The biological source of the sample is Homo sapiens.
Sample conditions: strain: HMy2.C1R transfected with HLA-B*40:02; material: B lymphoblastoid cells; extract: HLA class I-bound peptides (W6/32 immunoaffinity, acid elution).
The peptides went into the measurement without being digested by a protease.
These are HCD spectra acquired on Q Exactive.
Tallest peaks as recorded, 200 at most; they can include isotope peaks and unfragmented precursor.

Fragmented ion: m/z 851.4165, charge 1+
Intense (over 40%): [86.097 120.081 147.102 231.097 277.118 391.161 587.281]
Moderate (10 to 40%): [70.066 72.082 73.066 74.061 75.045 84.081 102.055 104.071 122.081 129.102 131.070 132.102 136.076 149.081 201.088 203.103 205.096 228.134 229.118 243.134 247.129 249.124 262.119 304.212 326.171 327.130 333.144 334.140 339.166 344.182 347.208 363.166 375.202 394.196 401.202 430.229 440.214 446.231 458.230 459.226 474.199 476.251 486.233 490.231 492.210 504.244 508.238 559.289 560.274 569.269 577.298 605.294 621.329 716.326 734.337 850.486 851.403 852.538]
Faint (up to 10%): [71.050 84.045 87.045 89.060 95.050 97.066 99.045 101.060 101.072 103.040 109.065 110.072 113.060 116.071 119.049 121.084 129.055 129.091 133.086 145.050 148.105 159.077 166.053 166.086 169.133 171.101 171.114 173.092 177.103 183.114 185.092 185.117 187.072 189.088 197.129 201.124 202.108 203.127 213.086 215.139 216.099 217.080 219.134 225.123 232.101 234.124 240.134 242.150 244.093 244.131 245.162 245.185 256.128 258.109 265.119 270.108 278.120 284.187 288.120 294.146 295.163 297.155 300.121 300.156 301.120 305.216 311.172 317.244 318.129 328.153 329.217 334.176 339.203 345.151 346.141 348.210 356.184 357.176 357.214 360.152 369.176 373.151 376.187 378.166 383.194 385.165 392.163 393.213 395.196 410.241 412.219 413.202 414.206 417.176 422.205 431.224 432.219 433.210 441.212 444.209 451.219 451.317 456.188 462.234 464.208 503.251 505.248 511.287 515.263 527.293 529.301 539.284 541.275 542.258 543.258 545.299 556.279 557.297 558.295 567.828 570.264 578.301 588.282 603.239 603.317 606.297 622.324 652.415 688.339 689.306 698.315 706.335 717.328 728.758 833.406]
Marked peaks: 72.08 imm(V); 74.06 a1; 84.05 imm(E-H2O); 86.10 imm(L/I); 102.06 imm(E); 120.08 imm(F); 121.08 imm(F) isotope; 203.10 a2; 228.13 int. LGG; 229.12 y2-H2O; 231.10 b2; 232.10 b2 isotope; 247.13 y2; 262.12 int. GGF; 300.16 int. ELG; 334.14 int. GFE; 344.18 b3; 357.18 int. ELGG; 375.20 int. LGGF; 376.19 y3-H2O; 383.19 b4-H2O; 391.16 int. GGFE; 392.16 int. GGFE isotope; 394.20 y3; 395.20 y3 isotope; 401.20 b4; 430.23 a5; 433.21 y4-H2O; 440.21 b5-H2O; 451.22 y4; 458.23 b5; 490.23 y5-H2O; 508.24 y5; 577.30 a6; 578.30 a6 isotope; 587.28 b6-H2O; 588.28 b6-H2O isotope; 603.32 y6-H2O; 605.29 b6; 606.30 b6 isotope; 621.33 y6; 716.33 b7-H2O; 717.33 b7-H2O isotope; 734.34 b7; 833.41 p-H2O
Leading candidate: TELGGFEV, confident, 99%
Formula: C38H58N8O14
Theoretical neutral mass: 850.4072 Da
Cleavages seen: 6 of 7
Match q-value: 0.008
Order not fixed by the main ion series: T1-E2